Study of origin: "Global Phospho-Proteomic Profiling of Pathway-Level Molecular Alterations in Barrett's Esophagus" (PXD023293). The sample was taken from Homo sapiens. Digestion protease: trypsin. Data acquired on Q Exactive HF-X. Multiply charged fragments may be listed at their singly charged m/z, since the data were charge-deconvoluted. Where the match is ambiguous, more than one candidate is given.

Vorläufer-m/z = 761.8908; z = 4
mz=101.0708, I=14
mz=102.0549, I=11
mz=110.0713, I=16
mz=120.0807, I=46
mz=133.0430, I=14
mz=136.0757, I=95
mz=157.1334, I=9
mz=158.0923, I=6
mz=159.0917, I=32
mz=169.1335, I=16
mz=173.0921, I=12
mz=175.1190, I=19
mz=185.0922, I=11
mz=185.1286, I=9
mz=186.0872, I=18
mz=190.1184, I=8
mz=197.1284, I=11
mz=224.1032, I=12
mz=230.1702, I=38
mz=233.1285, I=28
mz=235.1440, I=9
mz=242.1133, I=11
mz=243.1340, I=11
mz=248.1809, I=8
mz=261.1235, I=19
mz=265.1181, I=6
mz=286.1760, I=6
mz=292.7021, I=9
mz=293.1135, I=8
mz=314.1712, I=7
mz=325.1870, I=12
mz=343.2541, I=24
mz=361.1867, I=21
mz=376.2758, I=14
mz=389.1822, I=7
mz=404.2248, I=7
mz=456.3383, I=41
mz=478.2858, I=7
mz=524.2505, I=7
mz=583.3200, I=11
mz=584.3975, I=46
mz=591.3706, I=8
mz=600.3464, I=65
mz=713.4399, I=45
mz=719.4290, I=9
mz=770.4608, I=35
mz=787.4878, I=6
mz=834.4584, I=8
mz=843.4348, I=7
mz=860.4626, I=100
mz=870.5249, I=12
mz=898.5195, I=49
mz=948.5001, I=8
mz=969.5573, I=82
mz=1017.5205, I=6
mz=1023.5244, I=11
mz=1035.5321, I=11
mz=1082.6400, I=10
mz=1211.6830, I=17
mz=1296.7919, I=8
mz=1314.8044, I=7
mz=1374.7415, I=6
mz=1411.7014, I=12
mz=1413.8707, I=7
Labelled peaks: y1 = 175.1190, y3 = 404.2248, y5 = 600.3464, y7 = 860.4626, y8 = 1023.5244, y12 = 1411.7014, b1 = 343.2541, b2 = 456.3383, b3 = 584.3975, b4 = 713.4399, b5 = 770.4608, b6 = 898.5195, b7 = 969.5573, b8 = 1082.6400, b9 = 1211.6830, b10 = 1374.7415, y1-NH3 = 158.0923, y5-NH3 = 583.3200, y7-NH3 = 843.4348, a6 = 870.5249, AL-CO internal = 157.1334, PV-CO internal = 169.1335, PS internal = 185.0922, AL internal = 185.1286, GQ internal = 186.0872, PV internal = 197.1284, PSG-H2O internal = 224.1032, YP-CO internal = 233.1285, PSG internal = 242.1133, LE internal = 243.1340, YP internal = 261.1235, EY-CO internal = 265.1181, EY internal = 293.1135, ALE internal = 314.1712, PVQ internal = 325.1870, PSGF internal = 389.1822, Q immonium = 101.0708, E immonium = 102.0549, F immonium = 120.0807, C(cam) immonium = 133.0430, Y immonium = 136.0757, intact tag = 230.1702
Top hit: (+229.16)-LLQEGQALEYVC(+57.02)PSGFYPYPVQTR (99%)
Calculated mass: 3043.5316 Da
Explained intensity: 82%
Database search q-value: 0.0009
Organism: Homo sapiens
Observed mass: 3043.534 Da
Order taken from the database: V11-C12, P13-F16, P18-Y19, P20-V21, Q22-T23